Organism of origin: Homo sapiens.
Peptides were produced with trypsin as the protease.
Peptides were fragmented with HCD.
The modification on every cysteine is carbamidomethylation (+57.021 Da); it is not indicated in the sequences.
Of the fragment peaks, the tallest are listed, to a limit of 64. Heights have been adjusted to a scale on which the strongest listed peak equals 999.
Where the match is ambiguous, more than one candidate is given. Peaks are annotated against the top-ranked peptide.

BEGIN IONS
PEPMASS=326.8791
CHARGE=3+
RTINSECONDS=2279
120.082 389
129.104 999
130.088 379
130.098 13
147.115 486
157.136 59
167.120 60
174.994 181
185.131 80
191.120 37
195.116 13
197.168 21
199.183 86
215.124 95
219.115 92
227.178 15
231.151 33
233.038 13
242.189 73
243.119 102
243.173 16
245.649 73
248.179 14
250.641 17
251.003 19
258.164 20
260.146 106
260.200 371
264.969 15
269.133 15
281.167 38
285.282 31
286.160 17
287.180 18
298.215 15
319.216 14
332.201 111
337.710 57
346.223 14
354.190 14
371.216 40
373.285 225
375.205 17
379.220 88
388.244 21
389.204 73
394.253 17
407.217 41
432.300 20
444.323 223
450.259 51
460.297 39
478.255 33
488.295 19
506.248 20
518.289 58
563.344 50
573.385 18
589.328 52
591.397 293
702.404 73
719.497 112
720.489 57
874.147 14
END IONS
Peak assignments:
147.115 → y1+
260.200 → y2+
373.285 → y3+
444.323 → y4+
591.397 → y5+
719.497 → y6+
260.146 → b2+
388.244 → b3+
129.104 → y1-H2O+
130.088 → y1-NH3+
242.189 → y2-H2O+
243.173 → y2-NH3+
243.119 → b2-NH3+
371.216 → b3-NH3+
518.289 → b4-NH3+
589.328 → b5-NH3+
702.404 → b6-NH3+
157.136 → internal AL-CO
185.131 → internal AL
191.120 → internal FA-CO
199.183 → internal LL-CO
219.115 → internal FA
227.178 → internal LL
298.215 → internal ALL
332.201 → internal FAL
407.217 → internal MKF
460.297 → internal KFAL
478.255 → internal MKFA
120.082 → imm(F)
Sequences that fit:
  KMKFALLK, probability 99%
Modified residues: none
Chemical formula: C47H83N11O9S
Monoisotopic mass: 977.6096 Da
Error: +6.0 ppm
Intensity explained: 79%
Bond coverage: 6 of 7
Observed mass: 977.615 Da
Order taken from the database: K1-M2